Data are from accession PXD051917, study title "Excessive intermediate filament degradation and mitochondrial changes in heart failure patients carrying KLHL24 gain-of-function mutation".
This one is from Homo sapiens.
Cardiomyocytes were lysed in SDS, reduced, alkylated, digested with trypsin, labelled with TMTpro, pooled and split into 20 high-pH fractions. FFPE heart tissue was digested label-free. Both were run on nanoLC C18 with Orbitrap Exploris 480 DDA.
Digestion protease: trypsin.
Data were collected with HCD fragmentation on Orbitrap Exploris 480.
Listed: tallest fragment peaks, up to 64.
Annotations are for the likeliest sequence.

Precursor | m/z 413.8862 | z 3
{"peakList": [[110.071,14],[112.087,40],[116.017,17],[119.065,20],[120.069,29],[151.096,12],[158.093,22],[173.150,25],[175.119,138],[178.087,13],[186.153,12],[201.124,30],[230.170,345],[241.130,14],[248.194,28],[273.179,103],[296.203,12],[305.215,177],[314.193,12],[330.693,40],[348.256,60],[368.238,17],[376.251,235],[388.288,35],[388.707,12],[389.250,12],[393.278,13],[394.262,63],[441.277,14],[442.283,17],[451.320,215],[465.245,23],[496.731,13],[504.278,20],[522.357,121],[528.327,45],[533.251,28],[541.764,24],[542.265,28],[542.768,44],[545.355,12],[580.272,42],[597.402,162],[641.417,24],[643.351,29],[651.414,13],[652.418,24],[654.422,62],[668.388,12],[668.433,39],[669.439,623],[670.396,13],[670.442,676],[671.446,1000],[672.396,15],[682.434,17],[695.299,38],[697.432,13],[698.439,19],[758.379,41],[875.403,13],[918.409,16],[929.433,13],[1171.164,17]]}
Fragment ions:
y1 +R: 175.119
y4 +LTR: 545.355
y4^2: 273.179
y5^2 +D: 330.693
b1 +[+304.2071]-C[+57.0215]: 465.245
b2 +D: 580.272
b3 +D: 695.299
y1-17: 158.093
y2-17: 314.193
y4-17: 528.327
y5-17: 643.351
y6-17: 758.379
immonium R-17: 112.087
intact tag: 305.215
Proposed peptide: [+304.2071]-C[+57.0215]DDLTRR (90%)
Modified residues: a TMTpro tag on the N-terminus and carbamidomethylation on C1
Formula: C43[13C]7H87N15[15N]2O17S
Calculated mass: 1238.6362 Da
Explained intensity: 15%
Backbone bonds with an ion: 4 of 6
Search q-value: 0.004